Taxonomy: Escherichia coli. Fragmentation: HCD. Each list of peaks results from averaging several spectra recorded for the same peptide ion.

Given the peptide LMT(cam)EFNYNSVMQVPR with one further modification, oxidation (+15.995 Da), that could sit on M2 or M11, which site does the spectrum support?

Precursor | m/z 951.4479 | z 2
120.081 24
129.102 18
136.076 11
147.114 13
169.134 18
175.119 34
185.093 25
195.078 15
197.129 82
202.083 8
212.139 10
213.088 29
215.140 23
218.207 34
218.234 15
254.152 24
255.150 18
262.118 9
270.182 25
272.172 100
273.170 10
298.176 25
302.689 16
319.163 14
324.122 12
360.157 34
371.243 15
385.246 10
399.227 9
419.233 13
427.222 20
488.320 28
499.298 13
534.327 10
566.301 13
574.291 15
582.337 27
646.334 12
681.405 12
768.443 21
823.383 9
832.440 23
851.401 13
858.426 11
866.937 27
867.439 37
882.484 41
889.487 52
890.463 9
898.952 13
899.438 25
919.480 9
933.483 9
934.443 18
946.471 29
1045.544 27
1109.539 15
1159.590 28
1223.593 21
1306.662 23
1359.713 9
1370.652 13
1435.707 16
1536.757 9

Take y7 at 832.440, y8 at 946.471 and y10 at 1223.593: this evidence fits M11 and not M2. So it is M11: LMT(cam)EFNYNSVM(ox)QVPR.

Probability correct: 99%
Matched peaks: 120.081 is immonium F, 136.076 is immonium Y, 175.119 is y1, 255.150 is y2-NH3, 272.172 is y2, 371.243 is y3, 499.298 is y4, 582.337 is y5-CH4SO, 646.334 is y5, 681.405 is y6-CH4SO, 768.443 is y7-CH4SO, 832.440 is y7, 882.484 is y8-CH4SO, 946.471 is y8, 1045.544 is y9-CH4SO, 1109.539 is y9, 1159.590 is y10-CH4SO, 1223.593 is y10, 1306.662 is y11-CH4SO, 1370.652 is y11, 1435.707 is y12-CH4SO